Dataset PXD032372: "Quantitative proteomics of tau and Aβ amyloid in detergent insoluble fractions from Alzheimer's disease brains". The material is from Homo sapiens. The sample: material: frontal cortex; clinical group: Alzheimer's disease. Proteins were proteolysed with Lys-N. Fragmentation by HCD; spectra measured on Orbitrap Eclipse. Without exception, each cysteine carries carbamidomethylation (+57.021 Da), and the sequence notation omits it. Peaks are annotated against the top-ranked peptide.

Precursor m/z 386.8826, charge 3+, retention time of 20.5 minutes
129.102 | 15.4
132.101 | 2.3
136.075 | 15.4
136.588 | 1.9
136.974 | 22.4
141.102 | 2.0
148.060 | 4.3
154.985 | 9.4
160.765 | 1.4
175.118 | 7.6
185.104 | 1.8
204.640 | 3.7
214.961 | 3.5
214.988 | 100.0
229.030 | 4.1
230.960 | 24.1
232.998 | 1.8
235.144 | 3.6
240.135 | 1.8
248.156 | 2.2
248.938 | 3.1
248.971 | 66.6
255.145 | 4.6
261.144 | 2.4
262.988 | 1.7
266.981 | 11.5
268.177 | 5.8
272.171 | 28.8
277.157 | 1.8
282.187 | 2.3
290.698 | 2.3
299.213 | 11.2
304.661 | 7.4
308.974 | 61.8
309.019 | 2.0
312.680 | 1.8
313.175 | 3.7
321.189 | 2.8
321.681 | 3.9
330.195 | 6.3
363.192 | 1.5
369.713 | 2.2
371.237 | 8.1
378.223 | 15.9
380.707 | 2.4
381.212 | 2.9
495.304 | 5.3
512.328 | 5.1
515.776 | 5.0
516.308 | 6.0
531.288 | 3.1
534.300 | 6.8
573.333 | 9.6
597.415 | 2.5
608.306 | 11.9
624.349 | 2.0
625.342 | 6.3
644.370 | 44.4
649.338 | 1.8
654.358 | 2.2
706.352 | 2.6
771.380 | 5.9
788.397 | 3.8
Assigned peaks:
175.118  y1+ +R
272.171  y2+ +P
136.588  y2++
371.237  y3+ +V
534.300  y4+ +Y
649.338  y5+ +D
706.352  y6+ +G
515.776  y9++ +RPA
625.342  b6+
313.175  b6++
788.397  b7+ +Y
255.145  y2-NH3+
268.177  b2-NH3+
608.306  b6-NH3+
304.661  b6-NH3++
771.380  b7-NH3+
381.212  p-NH3+++
136.075  imm Y
Peptide call: KRPAGDYVPR - 99%
Mass error: -3.9 ppm
Explained intensity: 21%
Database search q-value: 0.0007